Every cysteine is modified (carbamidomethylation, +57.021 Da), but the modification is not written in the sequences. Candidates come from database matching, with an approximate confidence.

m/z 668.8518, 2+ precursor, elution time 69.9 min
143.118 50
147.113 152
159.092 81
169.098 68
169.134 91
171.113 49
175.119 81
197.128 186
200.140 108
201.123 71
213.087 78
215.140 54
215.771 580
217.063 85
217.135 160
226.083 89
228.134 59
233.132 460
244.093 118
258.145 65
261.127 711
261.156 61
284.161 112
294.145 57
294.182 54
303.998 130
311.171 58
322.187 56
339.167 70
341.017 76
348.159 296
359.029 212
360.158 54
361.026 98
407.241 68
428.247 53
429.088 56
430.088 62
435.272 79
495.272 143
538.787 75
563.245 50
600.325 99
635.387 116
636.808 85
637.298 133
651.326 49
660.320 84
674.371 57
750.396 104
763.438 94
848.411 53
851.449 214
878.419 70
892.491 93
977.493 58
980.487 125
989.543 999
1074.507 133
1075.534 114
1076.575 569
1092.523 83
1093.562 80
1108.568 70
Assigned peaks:
ion	m/z
y(1) +R	175.119
y(2) +F	322.187
y(3) +L	435.272
y(5) +TV	635.387
y(6) +Q	763.438
y(7) +E	892.491
y(8) +P	989.543
y(8)++	495.272
y(9) +S	1076.575
y(9)++	538.787
b(2) +M[Oxidation]L	261.127
b(3) +S	348.159
b(2)-CH4SO	197.128
b(3)-CH4SO	284.161
a(2)	233.132
internal LS	201.123
Peptide: M[Oxidation]LSPEQTVLFR
Posterior probability: 99%
Matched intensity: 47%
Backbone bonds with an ion: 8 of 10
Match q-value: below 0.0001
Species: Bos taurus
Residues whose order the peaks leave open: M1-L2, T7-V8

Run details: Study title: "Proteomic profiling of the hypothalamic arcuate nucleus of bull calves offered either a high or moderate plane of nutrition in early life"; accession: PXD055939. Organism of origin: Bos taurus. Experimental condition: material: hypothalamic arcuate nucleus. Cleaved with trypsin. These are HCD spectra acquired on Q Exactive HF.